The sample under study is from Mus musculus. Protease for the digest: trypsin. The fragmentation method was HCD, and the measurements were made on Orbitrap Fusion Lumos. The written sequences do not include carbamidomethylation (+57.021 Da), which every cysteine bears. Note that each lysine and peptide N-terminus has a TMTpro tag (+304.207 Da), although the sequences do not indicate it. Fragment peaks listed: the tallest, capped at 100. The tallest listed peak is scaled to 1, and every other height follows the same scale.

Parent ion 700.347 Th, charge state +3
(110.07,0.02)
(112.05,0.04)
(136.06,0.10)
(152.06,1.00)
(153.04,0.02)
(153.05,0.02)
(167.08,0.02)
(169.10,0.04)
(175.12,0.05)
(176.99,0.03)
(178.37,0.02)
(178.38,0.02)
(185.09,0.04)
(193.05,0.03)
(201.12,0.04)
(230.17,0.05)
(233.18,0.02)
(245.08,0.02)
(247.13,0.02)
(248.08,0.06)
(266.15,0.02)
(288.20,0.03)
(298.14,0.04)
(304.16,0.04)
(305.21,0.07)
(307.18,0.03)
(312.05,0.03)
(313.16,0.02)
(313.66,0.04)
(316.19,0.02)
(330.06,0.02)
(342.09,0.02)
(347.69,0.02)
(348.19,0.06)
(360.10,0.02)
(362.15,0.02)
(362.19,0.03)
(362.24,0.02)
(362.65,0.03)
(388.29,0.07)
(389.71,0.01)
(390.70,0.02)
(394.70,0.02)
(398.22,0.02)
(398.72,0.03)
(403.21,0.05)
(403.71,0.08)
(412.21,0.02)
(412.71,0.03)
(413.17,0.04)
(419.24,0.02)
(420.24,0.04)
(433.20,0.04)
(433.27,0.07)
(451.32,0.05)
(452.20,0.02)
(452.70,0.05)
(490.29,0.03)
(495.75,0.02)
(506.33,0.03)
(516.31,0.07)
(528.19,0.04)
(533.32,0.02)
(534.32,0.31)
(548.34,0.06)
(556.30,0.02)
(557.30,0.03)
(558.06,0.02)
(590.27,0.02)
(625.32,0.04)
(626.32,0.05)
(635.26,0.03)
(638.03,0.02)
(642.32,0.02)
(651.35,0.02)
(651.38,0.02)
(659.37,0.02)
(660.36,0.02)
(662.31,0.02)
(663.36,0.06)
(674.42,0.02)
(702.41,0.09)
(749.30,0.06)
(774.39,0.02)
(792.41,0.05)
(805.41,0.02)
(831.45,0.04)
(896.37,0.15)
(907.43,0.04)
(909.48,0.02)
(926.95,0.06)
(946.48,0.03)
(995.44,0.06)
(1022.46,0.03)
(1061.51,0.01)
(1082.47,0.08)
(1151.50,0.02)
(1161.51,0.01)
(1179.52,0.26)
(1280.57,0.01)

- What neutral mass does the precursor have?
  Using (m/z − 1.00728) × 3, the mass is 2098.019 Da.

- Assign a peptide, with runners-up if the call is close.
  GATPAEDDEDKDID
Certainty: confident, 99%

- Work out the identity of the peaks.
  247.13 (y2+); 305.21 (tag ion); 362.15 (y3+); 362.24 (b1+); 433.27 (b2+); 506.33 (a3+); 516.31 (b3-H2O+); 534.32 (b3+); 674.42 (a5+); 702.41 (b5+); 831.45 (b6+); 909.48 (y5+); 926.95 (b12++); 946.48 (b7+); 1061.51 (b8+)

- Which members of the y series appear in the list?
  y2, y3 and y5.

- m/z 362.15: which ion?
  It is y3+ at m/z 362.15: the last 3 residues (DID), charge 1+.